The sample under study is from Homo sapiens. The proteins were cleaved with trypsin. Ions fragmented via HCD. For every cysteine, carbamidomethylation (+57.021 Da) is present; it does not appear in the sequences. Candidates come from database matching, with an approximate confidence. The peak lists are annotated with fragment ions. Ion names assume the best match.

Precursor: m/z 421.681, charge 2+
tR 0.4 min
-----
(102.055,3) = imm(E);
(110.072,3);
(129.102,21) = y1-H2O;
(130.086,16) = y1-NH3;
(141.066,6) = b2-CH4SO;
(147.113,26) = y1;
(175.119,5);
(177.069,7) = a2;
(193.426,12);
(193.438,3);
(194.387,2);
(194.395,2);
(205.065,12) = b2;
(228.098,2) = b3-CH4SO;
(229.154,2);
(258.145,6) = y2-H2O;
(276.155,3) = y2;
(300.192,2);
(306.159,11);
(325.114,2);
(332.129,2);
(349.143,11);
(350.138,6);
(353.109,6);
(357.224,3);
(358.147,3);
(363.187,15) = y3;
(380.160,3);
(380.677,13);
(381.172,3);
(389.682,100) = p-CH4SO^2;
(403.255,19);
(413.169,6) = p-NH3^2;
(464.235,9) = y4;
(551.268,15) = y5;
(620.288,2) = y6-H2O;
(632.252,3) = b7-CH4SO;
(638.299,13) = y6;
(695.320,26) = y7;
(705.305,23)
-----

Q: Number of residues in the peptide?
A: Length: 8 residues.

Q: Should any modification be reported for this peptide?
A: Affirmative: oxidation on M1.

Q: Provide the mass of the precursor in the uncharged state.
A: Neutral mass = 2 × (m/z − 1.00728) = 841.347 Da.

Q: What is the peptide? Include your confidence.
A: M[+15.9949]GSSTSEK 99%

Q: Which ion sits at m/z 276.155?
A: m/z 276.155 = y2; the last 2 residues (EK), charge 1+.

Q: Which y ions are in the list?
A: y1, y2, y3, y4, y5, y6 and y7.

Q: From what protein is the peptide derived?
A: Complement component C6 (C6, P13671), residues 900 to 907.